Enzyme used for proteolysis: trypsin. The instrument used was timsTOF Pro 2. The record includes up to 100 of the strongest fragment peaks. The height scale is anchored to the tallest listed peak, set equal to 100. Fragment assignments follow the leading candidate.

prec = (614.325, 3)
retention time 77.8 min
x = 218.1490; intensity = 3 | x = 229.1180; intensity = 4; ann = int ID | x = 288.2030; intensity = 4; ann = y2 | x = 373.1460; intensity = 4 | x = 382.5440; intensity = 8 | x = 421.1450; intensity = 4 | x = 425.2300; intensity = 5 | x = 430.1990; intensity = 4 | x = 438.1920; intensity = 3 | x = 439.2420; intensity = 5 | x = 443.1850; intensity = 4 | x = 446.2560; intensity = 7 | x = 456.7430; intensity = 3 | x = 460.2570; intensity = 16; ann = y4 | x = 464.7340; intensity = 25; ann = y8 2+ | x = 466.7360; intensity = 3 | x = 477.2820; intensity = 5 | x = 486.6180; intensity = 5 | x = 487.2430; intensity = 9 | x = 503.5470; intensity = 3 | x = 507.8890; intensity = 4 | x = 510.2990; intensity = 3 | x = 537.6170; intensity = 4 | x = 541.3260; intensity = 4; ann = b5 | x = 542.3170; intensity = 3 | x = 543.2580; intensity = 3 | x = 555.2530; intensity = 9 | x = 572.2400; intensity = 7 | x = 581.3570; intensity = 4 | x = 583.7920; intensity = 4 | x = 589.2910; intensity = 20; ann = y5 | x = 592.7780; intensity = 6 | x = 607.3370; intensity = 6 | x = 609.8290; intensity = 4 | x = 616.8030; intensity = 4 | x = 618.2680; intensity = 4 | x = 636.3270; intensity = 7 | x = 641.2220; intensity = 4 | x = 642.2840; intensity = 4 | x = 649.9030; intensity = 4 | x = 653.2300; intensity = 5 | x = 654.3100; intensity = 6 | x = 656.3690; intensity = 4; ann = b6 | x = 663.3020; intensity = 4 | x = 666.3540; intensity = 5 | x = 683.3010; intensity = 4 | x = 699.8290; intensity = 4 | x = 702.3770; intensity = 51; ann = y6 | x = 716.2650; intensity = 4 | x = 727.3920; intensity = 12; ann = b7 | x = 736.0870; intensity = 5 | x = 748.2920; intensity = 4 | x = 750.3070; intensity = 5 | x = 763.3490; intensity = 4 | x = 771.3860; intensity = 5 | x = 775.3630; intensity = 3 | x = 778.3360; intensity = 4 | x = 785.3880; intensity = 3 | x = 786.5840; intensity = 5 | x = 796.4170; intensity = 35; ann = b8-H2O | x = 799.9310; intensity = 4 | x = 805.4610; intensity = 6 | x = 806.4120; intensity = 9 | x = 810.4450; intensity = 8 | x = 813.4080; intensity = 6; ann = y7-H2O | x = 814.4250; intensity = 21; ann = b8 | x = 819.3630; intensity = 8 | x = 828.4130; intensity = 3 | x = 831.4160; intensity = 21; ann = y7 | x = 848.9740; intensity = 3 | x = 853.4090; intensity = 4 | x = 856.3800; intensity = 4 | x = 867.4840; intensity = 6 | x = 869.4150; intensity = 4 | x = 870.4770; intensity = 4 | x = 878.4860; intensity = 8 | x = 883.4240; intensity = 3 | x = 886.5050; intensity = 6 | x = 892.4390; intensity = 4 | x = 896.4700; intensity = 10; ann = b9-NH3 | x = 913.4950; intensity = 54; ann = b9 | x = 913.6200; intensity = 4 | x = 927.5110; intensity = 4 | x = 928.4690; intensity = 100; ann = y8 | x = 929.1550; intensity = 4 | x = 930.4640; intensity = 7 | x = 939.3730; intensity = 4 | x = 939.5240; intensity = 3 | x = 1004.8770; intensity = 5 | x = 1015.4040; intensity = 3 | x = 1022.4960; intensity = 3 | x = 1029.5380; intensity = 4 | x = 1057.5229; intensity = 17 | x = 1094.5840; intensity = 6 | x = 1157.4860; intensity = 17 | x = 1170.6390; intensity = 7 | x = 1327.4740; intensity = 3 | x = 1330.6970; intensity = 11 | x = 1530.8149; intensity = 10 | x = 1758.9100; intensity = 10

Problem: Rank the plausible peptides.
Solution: LKGEIDASVPELEGDLR
Confidence: 0.99
Also possible: none

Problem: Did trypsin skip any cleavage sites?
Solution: It contains 1, located after K2.

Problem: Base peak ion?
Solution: The ion observed at m/z 928.4690 is y8. It represents the last 8 residues (PELEGDLR), charge 1+.